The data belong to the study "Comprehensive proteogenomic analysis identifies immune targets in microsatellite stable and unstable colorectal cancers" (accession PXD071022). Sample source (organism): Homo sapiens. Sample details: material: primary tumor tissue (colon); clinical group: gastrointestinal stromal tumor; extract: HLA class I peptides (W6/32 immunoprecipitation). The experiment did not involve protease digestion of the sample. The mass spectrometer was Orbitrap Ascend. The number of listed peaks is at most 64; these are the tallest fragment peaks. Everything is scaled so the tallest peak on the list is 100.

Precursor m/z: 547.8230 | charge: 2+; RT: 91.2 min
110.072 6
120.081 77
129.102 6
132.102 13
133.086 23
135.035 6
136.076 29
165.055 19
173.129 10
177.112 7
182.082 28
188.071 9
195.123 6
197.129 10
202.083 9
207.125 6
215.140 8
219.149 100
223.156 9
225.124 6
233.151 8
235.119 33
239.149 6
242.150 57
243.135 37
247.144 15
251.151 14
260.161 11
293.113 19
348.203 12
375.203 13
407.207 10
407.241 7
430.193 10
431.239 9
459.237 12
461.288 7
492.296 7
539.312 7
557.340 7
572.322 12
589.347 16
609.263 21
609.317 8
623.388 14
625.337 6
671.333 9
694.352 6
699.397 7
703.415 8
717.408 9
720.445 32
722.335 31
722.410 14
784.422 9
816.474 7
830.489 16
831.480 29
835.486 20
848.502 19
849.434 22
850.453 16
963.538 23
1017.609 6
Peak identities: 110.072: imm. H, 120.081: imm. F, 132.102: y1, 207.125: internal PH-CO, 219.149: a2, 223.156: internal HI-CO, 235.119: internal PH, 242.150: y2-H2O, 243.135: y2-NH3, 247.144: b2, 251.151: internal HI, 260.161: y2, 348.203: internal PHI, 375.203: b3, 461.288: internal PHII, 492.296: internal HIIQ, 539.312: prec-NH3++, 589.347: internal PHIIQ, 609.317: b5, 623.388: y5, 703.415: y6-NH3, 720.445: y6, 831.480: y7-NH3, 835.486: b7, 848.502: y7, 963.538: b8
Suggested sequence: FVQPHIIQL
Certainty: 0.99
Close rivals: none in contention
Precursor error: +2.8 ppm; Explained intensity: 57%; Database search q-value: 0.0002; Protein match: Neural cell adhesion molecule 2 (NCAM2, O15394)